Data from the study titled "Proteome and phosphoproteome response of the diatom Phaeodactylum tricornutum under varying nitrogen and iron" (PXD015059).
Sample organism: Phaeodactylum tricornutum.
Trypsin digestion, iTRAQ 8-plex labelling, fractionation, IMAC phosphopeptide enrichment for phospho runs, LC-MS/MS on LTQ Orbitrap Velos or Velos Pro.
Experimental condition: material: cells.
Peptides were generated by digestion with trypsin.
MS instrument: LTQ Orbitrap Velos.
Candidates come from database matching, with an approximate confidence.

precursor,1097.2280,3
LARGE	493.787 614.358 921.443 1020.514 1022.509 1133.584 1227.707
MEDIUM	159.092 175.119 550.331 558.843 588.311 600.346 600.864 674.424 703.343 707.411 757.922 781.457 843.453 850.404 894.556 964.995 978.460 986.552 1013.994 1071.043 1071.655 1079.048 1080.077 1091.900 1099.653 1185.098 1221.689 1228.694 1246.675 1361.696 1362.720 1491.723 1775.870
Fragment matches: {"175.119": "y1", "588.311": "y5", "703.343": "y6", "850.404": "y7", "921.443": "y8", "1020.514": "y9", "1133.584": "y10", "1246.675": "y11", "1361.696": "y12", "1775.870": "y16", "674.424": "b3", "493.787": "b6++", "1099.653": "b7", "550.331": "b7++", "1227.707": "b8", "614.358": "b8++", "757.922": "b10++", "843.453": "b12++", "964.995": "b14++", "1022.509": "b15++", "1079.048": "b16++", "1013.994": "b15-NH3++", "1071.655": "a7", "159.092": "imm. W"}
Assignment: (itraq8)-RVNPTNIQWTGNNEDLLVAFDNGEIR
Confidence in the match: 0.99
Elemental formula: C136[13C]7H225N42[15N]O46; Error: -5.2 ppm; Bonds covered: 15 of 25; Protein: Serine-threonine kinase receptor-associated protein (PTTT1_LOCUS19441, A0A8J9SUN8); Protein positions: 149-174; Organism: Phaeodactylum tricornutum; Measured neutral mass: 3288.662 Da; Order not shown by the fragments: R1-N3, P4-N6, W9-T10, G11-N12, N13-E14, N22-I25